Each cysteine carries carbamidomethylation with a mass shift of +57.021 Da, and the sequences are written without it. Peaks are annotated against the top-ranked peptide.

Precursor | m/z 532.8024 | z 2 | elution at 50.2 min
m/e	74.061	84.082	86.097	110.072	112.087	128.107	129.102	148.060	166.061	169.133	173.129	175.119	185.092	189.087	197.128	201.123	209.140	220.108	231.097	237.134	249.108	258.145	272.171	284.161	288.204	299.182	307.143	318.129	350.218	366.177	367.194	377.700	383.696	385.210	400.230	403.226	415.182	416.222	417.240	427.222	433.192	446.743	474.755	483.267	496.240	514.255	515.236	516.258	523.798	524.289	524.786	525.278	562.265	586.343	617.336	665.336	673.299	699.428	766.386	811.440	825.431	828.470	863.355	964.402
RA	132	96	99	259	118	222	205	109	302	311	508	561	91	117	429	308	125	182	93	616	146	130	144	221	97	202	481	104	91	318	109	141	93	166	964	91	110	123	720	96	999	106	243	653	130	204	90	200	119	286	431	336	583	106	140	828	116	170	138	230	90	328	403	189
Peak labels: 175.119 is y1 +R, 272.171 is y2 +P, 586.343 is y5 +ASR, 699.428 is y6 +L, 350.218 is y6^2, 828.470 is y7 +E, 483.267 is y8^2 +H, 237.134 is b2 +VH, 366.177 is b3 +E, 811.440 is y7-NH3, 474.755 is y8-NH3^2, 209.140 is a2, 523.798 is precursor-H2O^2, 524.289 is precursor-NH3^2, 86.097 is imm. L/I, 110.072 is imm. H, 112.087 is imm. R-NH3
Matches:
* VHELASRPR, probability 99%
Modifications: none; Monoisotopic mass: 1063.5887 Da; Precursor error: +1.5 ppm; Matched intensity: 27%; Bond coverage: 6 of 8; Precursor neutral mass: 1063.590 Da

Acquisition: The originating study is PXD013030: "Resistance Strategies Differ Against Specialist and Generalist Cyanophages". The sample: organism: Synechococcus; treatment: cyanophage infection. Protein cleavage by trypsin. Instrument: Q Exactive (fragmentation by HCD).